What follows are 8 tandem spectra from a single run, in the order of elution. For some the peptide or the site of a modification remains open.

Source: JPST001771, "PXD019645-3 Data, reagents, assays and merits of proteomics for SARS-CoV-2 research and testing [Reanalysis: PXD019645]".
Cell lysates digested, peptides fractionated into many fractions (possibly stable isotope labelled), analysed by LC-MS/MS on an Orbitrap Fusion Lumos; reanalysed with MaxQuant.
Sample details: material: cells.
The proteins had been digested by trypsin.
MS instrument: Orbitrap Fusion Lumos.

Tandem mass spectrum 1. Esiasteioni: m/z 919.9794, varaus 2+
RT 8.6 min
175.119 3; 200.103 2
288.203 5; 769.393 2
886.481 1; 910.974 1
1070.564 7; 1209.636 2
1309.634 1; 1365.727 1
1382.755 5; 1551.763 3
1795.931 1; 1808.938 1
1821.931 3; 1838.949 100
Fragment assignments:
y1 +R: 175.119
y2 +L: 288.203
y7: 886.481
y9 +PS: 1070.564
y12 +GVR: 1382.755
b2 +AQ: 200.103
b8: 769.393
b13: 1309.634
b15 +LE: 1551.763
y10-NH3: 1209.636
y12-NH3: 1365.727
precursor-H2O++: 910.974
precursor: 1838.949
Hits:
#1 AQAGEGVRPSPMQLELR, 90%
Chemical formula: C77H131N25O25S
Precursor mass error: -1.4 ppm
Order taken from the database: A1-Q2, A3-E5, G6-R8, P9-S10, P11-Q13, L14-E15

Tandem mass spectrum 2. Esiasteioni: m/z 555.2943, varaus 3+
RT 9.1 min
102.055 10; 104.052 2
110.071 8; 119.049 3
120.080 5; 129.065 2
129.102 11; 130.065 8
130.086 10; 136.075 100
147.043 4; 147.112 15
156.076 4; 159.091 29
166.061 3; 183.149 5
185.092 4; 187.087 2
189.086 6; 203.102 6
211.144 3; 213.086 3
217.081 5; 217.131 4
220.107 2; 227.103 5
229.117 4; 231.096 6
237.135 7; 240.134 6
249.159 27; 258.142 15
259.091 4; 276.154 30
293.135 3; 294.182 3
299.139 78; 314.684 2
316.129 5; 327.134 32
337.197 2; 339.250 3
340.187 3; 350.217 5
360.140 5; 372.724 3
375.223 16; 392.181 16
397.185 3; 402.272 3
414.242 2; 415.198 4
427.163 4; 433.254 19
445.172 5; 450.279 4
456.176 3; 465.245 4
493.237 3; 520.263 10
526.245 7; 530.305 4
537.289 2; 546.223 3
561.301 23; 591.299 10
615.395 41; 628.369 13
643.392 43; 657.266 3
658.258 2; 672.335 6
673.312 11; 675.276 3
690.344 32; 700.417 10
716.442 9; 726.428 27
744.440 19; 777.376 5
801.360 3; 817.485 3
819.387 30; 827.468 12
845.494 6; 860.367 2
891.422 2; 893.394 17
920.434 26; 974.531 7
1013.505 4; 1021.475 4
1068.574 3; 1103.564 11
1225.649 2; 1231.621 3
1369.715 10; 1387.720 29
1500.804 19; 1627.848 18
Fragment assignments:
y1 +K: 147.112
y2 +E: 276.154
y3 +V: 375.223
y4 +W: 561.301
y5 +E: 690.344
y6 +E: 819.387
y7 +T: 920.434
y8 +T: 1021.475
y10 +PL: 1231.621
y11 +R: 1387.720
y12 +I: 1500.804
b3 +YIR: 433.254
b3++: 217.131
b4 +P: 530.305
b5 +L: 643.392
b6 +T: 744.440
b6++: 372.724
b7 +T: 845.494
b8 +E: 974.531
b9 +E: 1103.564
y1-H2O: 129.102
y1-NH3: 130.086
y2-H2O: 258.142
y5-H2O: 672.335
y5-NH3: 673.312
y11-H2O: 1369.715
b6-H2O: 726.428
b7-H2O: 827.468
b7-H2O++: 414.242
a2: 249.159
a5: 615.395
a6: 716.442
int(PL-CO): 183.149
int(TT-H2O): 185.092
int(TT): 203.102
int(PL): 211.144
int(TE-H2O): 213.086
int(VE): 229.117
int(TE): 231.096
int(EE): 259.091
int(EW): 316.129
int(TEE): 360.140
int(EWV-H2O): 397.185
int(EWV): 415.198
int(EEW-H2O): 427.163
int(EEW): 445.172
Imm-E: 102.055
Imm-Y: 136.075
Imm-W: 159.091
Hits:
#1 YIRPLTTEEWVEK, 99%
Chemical formula: C77H118N18O23
Precursor mass error: -0.4 ppm
Order taken from the database: none

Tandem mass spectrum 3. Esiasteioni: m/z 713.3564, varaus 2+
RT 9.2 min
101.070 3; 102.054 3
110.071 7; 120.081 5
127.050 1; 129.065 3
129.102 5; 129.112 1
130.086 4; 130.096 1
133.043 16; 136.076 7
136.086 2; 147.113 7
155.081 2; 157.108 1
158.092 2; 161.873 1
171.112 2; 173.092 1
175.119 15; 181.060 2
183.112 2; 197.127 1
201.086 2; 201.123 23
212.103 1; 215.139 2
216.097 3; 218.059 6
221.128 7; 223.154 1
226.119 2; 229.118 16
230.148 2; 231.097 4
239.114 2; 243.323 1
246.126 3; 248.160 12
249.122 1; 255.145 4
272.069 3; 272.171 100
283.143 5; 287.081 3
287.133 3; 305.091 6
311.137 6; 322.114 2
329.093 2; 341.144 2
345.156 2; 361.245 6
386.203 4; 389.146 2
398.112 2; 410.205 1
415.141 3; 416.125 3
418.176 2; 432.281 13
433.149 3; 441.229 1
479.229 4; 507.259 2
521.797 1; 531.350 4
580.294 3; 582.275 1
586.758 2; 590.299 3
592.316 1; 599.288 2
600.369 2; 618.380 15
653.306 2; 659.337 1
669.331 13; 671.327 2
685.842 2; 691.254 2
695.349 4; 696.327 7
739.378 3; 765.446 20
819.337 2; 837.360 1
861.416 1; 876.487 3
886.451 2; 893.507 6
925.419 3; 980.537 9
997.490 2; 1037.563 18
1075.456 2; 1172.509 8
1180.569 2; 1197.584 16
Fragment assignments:
y1 +K: 147.113
y2 +T: 248.160
y3 +L: 361.245
y4 +A: 432.281
y5 +V: 531.350
y6 +S: 618.380
y7 +F: 765.446
y8 +Q: 893.507
y9 +S: 980.537
y10 +G: 1037.563
y11 +C[+57.0215]: 1197.584
b2 +VE: 229.118
b3 +C[+57.0215]: 389.146
y1-H2O: 129.102
y1-NH3: 130.086
y2-H2O: 230.148
y6-H2O: 600.369
y8-NH3: 876.487
y11-NH3: 1180.569
y11-H2O++: 590.299
a2: 201.123
int(C[+57.0215]GS-H2O): 287.081
int(C[+57.0215]GS): 305.091
int(C[+57.0215]GSQ): 433.149
Imm-Q: 101.070
Imm-E: 102.054
Imm-F: 120.081
Imm-C(cam): 133.043
Hits:
#1 VEC[+57.0215]GSQFSVALTK, 99%
Chemical formula: C61H100N16O21S
Precursor mass error: +0.9 ppm
Order taken from the database: V1-E2

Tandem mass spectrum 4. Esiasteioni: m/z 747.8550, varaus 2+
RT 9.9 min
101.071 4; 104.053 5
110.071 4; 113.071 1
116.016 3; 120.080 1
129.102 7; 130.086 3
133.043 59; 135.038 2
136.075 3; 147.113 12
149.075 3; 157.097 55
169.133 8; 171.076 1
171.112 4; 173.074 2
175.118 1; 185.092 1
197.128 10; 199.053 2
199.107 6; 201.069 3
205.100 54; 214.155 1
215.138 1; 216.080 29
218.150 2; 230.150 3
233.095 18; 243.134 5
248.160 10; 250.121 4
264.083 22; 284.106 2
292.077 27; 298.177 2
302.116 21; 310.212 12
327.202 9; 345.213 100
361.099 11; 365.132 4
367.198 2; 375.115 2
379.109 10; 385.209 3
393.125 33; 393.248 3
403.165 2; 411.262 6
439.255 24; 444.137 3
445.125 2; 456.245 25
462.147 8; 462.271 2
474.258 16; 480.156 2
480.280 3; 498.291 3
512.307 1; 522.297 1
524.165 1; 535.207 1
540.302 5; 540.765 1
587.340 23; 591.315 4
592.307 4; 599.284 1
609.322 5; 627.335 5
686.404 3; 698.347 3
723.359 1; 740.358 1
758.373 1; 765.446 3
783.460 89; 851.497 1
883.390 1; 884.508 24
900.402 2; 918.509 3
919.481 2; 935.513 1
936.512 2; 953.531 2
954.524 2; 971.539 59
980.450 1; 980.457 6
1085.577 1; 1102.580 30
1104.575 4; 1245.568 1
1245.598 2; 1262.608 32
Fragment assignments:
y1 +K: 147.113
y2 +T: 248.160
y3 +P: 345.213
y4 +E: 474.258
y5 +L: 587.340
y6 +V: 686.404
y7 +P: 783.460
y8 +T: 884.508
y9 +S: 971.539
y10 +M: 1102.580
y11 +C[+57.0215]: 1262.608
b2 +TM: 233.095
b3 +C[+57.0215]: 393.125
b4 +M: 524.165
y1-H2O: 129.102
y1-NH3: 130.086
y2-H2O: 230.150
y3-H2O: 327.202
y4-H2O: 456.245
y7-H2O: 765.446
y9-H2O: 953.531
b3-H2O: 375.115
a2: 205.100
a3: 365.132
int(PV-CO): 169.133
int(TP-CO): 171.112
int(PV): 197.128
int(TP): 199.107
int(LE-CO): 215.138
int(LE): 243.134
int(MC[+57.0215]-CO): 264.083
int(MC[+57.0215]): 292.077
int(TPV): 298.177
int(PVL): 310.212
int(C[+57.0215]MS-H2O): 361.099
int(C[+57.0215]MS): 379.109
int(STPV): 385.209
int(TPVL): 411.262
int(PVLE): 439.255
int(C[+57.0215]MST): 480.156
Imm-M: 104.053
Imm-C(cam): 133.043
Hits:
#1 TMC[+57.0215]MSTPVLEPTK, 99%
Chemical formula: C62H107N15O21S3
Precursor mass error: +1.8 ppm
Order taken from the database: T1-M2

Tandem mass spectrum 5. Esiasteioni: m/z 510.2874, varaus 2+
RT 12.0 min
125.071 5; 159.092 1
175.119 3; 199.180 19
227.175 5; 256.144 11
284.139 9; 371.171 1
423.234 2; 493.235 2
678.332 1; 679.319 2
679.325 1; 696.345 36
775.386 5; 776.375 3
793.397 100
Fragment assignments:
y1 +R: 175.119
y3 +TF: 423.234
y5 +WS: 696.345
y6 +P: 793.397
b2 +IL: 227.175
y4-NH3: 493.235
y5-H2O: 678.332
y5-NH3: 679.319
y6-H2O: 775.386
y6-NH3: 776.375
a2: 199.180
int(PW-CO): 256.144
int(PW): 284.139
int(PWS): 371.171
Imm-W: 159.092
Hits:
#1 ILPWSTFR, 80%
#2 none of these, 20%

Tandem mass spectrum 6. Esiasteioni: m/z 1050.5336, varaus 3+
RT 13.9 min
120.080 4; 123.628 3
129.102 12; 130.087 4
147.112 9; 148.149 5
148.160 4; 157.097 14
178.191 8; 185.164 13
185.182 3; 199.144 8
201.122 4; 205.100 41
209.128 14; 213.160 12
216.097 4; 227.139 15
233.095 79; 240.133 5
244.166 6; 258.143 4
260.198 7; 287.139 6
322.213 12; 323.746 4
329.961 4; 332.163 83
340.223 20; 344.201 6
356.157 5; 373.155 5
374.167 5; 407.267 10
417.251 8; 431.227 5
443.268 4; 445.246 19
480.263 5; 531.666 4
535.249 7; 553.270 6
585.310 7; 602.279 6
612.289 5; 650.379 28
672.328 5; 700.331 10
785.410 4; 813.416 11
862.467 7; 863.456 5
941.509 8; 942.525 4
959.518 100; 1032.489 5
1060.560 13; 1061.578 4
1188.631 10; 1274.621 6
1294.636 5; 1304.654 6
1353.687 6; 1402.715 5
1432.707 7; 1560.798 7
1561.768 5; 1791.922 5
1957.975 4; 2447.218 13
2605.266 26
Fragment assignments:
y1 +K: 147.112
y2 +I: 260.198
y3 +F: 407.267
y6 +GSV: 650.379
y8 +PD: 862.467
y9 +P: 959.518
y9++: 480.263
y10 +T: 1060.560
y12 +GA: 1188.631
y14 +ED: 1432.707
y15 +K: 1560.798
b2 +TM: 233.095
b3 +V: 332.163
b4 +I: 445.246
y1-H2O: 129.102
y1-NH3: 130.087
y9-H2O: 941.509
y26-H2O++: 1294.636
a2: 205.100
a4: 417.251
int(VI-CO): 185.164
int(TV): 201.122
int(VI): 213.160
int(ASG): 216.097
int(EK-H2O): 240.133
int(EK): 258.143
int(MVI): 344.201
int(MVIV): 443.268
Imm-F: 120.080
Hits:
#1 TMVIVSASGAIETVTEKEDGATPPDGSVFIK, 90%
Chemical formula: C137H225N33O49S
Precursor mass error: -1.9 ppm
Order taken from the database: T1-M2, V5-E16, E18-D19, G20-A21, P24-D25, G26-V28

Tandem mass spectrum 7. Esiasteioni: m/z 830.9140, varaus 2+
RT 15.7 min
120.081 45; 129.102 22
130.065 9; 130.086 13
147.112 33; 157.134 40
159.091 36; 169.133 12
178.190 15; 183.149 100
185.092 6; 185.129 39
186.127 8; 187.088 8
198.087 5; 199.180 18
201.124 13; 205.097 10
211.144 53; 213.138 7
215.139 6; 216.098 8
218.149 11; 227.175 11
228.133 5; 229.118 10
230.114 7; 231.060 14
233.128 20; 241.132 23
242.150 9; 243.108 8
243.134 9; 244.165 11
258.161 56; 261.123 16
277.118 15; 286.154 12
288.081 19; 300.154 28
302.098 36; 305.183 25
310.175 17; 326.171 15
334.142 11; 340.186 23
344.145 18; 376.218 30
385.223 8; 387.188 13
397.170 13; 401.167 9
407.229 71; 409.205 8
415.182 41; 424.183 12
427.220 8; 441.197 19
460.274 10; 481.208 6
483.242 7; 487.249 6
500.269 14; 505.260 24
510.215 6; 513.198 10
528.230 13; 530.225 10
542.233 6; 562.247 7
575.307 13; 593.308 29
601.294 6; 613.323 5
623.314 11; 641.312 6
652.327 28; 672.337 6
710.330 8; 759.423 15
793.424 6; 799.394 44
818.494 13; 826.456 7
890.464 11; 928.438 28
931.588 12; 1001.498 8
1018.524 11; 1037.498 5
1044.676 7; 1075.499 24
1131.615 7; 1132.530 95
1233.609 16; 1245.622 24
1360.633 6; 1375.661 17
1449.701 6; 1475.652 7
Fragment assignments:
y1 +K: 147.112
y4 +LAE: 460.274
y5 +D: 575.307
y7 +AI: 759.423
y8 +M: 890.464
y9 +Q: 1018.524
y10 +I: 1131.615
y12 +ED: 1375.661
b2 +WV: 286.154
b4 +ED: 530.225
y1-H2O: 129.102
y1-NH3: 130.086
y9-NH3: 1001.498
a2: 258.161
Imm-W: 159.091
Hits:
#1 WVEDIQMAIDLAEK, 90%
Chemical formula: C74H117N17O24S
Precursor mass error: -2.6 ppm
Order taken from the database: W1-V2, E3-D4, A8-I9, L11-E13
Probable second peptide in the scan: LADDLGFEFFEASAK (2+), giving b2 185.129, y2 218.149, b3 300.154, y3 305.183, y4 376.218, b4 415.182, y5 505.260, y6 652.327, y7 799.394, y8 928.438, y10 1132.530, y12 1360.633

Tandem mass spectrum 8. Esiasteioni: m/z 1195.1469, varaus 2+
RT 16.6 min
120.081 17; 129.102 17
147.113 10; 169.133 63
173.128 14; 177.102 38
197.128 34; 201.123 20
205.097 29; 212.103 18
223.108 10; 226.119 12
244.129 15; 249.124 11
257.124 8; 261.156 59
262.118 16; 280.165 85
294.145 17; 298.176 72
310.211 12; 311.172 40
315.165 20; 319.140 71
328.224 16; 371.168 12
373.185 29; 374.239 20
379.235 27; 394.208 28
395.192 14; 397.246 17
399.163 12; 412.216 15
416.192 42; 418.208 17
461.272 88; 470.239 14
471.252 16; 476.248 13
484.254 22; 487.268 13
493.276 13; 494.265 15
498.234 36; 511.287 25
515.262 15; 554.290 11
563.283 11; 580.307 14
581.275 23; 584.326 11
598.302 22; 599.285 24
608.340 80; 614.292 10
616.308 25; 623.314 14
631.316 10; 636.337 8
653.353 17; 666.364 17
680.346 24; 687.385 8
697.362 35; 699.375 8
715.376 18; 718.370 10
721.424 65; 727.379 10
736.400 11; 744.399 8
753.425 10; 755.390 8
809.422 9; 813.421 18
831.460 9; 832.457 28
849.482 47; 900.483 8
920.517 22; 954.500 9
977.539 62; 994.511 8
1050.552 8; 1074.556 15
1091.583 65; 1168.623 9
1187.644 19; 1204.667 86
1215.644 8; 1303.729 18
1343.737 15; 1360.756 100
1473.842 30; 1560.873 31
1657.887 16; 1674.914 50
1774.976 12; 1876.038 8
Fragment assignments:
y1 +K: 147.113
y2 +N: 261.156
y3 +L: 374.239
y4 +S: 461.272
y5 +F: 608.340
y6 +L: 721.424
y7 +Q: 849.482
y8 +A: 920.517
y9 +G: 977.539
y10 +N: 1091.583
y11 +L: 1204.667
y12 +V: 1303.729
y13 +G: 1360.756
y14 +L: 1473.842
y15 +S: 1560.873
y16 +N: 1674.914
b2 +GF: 205.097
b3 +N: 319.140
b4 +P: 416.192
b5 +V: 515.262
b6 +T: 616.308
b7 +V: 715.376
y1-H2O: 129.102
y2-NH3: 244.129
y7-NH3: 832.457
y10-NH3: 1074.556
y11-NH3: 1187.644
y13-NH3: 1343.737
y16-NH3: 1657.887
b4-NH3: 399.163
b5-NH3: 498.234
b6-H2O: 598.302
b6-NH3: 599.285
b7-H2O: 697.362
a2: 177.102
a5: 487.268
a7: 687.385
int(PV-CO): 169.133
int(VT-CO): 173.128
int(PV): 197.128
int(VT): 201.123
int(NP): 212.103
int(GAQ): 257.124
int(FN): 262.118
int(PVT-H2O): 280.165
int(PVT): 298.176
int(NPV): 311.172
int(TVN): 315.165
int(NGAQ): 371.168
int(PVTV): 397.246
int(NPVT): 412.216
int(QLFS): 476.248
int(PVTVN): 511.287
Imm-F: 120.081
Hits:
#1 GFNPVTVNSLGVLNGAQLFSLNK, 99%
Chemical formula: C108H173N29O32
Precursor mass error: -0.4 ppm
Order taken from the database: G1-F2